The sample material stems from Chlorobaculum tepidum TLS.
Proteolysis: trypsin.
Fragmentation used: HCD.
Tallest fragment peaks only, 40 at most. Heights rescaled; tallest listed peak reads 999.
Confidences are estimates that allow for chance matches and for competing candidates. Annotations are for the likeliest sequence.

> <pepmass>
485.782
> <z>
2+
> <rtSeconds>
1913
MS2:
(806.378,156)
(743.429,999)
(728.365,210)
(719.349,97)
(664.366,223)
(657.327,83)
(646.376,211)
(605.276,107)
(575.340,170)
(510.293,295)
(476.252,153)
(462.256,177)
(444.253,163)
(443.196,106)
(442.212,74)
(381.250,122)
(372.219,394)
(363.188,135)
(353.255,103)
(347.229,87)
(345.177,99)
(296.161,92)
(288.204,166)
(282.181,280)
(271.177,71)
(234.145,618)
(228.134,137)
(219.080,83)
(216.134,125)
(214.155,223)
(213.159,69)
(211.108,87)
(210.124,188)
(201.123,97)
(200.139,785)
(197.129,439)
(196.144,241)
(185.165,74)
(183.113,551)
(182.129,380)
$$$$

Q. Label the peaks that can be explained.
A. y2+ +SK at 234.145; y3+ +E at 363.188; y4+ +V at 462.256; y5+ +L at 575.340; y6+ +A at 646.376; y7+ +P at 743.429; y7++ at 372.219; b2+ +QV at 228.134; y2-H2O+ at 216.134; y3-H2O+ at 345.177; b2-H2O+ at 210.124; b2-NH3+ at 211.108; a2+ at 200.139; internal LV-CO at 185.165; internal VP at 197.129; internal LV at 213.159; internal PAL at 282.181; internal VPAL at 381.250

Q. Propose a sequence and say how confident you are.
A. QVPALVESK 99%
Likely interfering peptide: QIAM(ox)YLSK, charge 2, m/z 485.26; its peaks: y3+ at 347.229; y4+ at 510.293; y5+ at 657.327; y6+ at 728.365